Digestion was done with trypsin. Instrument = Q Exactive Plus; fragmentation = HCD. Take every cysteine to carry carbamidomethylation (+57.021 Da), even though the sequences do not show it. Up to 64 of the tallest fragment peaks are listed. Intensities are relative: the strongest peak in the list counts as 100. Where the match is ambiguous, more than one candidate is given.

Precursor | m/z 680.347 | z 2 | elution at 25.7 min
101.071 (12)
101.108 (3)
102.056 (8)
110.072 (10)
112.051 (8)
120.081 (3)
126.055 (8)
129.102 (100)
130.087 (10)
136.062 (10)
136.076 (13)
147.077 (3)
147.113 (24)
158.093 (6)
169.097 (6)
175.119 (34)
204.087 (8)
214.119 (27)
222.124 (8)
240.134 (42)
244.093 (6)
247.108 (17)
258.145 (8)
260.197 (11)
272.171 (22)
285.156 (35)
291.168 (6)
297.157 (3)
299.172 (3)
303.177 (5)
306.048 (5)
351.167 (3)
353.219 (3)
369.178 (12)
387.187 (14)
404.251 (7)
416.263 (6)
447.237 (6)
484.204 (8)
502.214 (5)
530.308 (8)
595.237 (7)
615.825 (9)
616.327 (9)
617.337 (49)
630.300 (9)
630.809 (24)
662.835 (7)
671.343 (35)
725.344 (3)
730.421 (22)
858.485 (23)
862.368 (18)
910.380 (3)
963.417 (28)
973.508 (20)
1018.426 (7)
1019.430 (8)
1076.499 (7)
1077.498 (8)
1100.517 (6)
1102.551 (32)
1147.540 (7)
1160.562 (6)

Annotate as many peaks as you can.
y1 (175.119), y2 (303.177), y3 (416.263), y4 (530.308), y5 (617.337), y6 (730.421), y7 (858.485), y8 (973.508), y9 (1102.551), y10^2 (615.825), b2 (258.145), b3 (387.187), b4 (502.214), y1-17 (158.093), b2-18 (240.134), b3-18 (369.178), b4-18 (484.204), b6-18 (725.344), a1 (102.056), precursor-18^2 (671.343), Q immonium (101.071), K immonium (101.108), y10^2 iso1 (616.327)

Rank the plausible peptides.
* EKEDQISNLQR (firm)